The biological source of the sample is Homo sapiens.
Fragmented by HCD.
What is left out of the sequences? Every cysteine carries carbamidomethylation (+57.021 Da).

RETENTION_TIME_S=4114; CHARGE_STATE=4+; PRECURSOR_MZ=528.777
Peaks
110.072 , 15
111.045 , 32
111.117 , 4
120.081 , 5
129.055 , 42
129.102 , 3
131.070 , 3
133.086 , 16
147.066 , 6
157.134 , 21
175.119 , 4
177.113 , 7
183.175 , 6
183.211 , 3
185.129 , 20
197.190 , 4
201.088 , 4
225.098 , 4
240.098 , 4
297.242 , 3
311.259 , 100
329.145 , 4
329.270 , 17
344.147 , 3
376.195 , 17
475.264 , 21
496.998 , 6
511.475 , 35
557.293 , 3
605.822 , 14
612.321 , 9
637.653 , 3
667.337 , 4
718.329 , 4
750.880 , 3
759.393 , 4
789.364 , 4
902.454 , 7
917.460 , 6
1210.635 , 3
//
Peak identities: {"y4": 475.26, "a2": 157.13, "b2": 185.13, "y3": 376.20, "immonium H": 110.07, "y11(2+)": 605.82, "y5": 612.32, "b8": 902.45, "y8": 917.46, "immonium F": 120.08, "y6": 759.39, "y1": 175.12, "internal AEQ": 329.15, "y10(2+)": 557.29, "y11": 1210.64, "b14(2+)": 750.88}
Rank 1: IAEQVSHHPPVSAFHVSNR
Assignment confidence: firm, 99%
Modified residues: none; Molecular formula: C93H142N30O27; Matched intensity: 33%; From protein: Oxysterol-binding protein-related protein 5 (OSBPL5, Q9H0X9); Position in protein: 472-490; Measured neutral mass: 2111.079 Da; Stretches of unproven order: I1-A2, E3-H8, P10-V11, S12-A13, S17-N18